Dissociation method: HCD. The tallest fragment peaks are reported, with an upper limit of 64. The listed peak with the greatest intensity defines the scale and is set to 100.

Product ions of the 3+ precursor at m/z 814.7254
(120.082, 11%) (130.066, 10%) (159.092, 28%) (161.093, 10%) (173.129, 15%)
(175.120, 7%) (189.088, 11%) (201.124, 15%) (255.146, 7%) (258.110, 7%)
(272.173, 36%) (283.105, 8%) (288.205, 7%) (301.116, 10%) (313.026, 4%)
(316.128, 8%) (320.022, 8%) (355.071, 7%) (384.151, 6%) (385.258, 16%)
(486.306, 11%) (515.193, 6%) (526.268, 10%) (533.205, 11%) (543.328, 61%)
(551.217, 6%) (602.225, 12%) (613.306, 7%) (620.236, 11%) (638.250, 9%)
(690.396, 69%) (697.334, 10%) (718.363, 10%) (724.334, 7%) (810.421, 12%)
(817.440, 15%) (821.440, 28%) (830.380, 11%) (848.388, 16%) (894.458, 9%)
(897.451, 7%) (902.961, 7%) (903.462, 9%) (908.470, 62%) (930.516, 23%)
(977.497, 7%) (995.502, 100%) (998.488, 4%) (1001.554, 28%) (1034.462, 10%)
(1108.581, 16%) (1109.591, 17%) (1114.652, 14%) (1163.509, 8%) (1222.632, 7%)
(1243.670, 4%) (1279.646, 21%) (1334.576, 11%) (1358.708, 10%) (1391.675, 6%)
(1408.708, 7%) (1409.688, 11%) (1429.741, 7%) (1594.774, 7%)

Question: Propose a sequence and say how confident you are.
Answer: TSSGSMSPLWEGNLSSMFGTLPR
Conf.: high

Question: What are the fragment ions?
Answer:
y1 +R	175.120
y2 +P	272.173
y3 +L	385.258
y4 +T	486.306
y5 +G	543.328
y6 +F	690.396
y7 +M	821.440
y8 +S	908.470
y9 +S	995.502
y10 +L	1108.581
y11 +N	1222.632
y12 +G	1279.646
y13 +E	1408.708
y14 +W	1594.774
y16 2+ +PL	902.961
b2 +TS	189.088
b6	551.217
b7 +S	638.250
b9 +PL	848.388
b10 +W	1034.462
b11 +E	1163.509
b13 +GN	1334.576
y2-NH3	255.146
y9-H2O	977.497
y13-NH3	1391.675
b3-H2O	258.110
b6-H2O	533.205
b7-H2O	620.236
b9-H2O	830.380
a2	161.093
internal LS-CO	173.129
internal LS	201.124
internal EGN-H2O	283.105
internal EGN	301.116
internal PLWE	526.268
internal PLWEGN	697.334
F immonium	120.082
W immonium	159.092
y16 2+ M+1	903.462
y10 M+1	1109.591

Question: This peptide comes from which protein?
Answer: Cytohesin-interacting protein (CYTIP, O60759), residues 308 to 330.

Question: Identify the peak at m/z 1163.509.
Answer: The peak at m/z 1163.509 comes from b11, that is, the first 11 residues (TSSGSMSPLWE), charge 1+.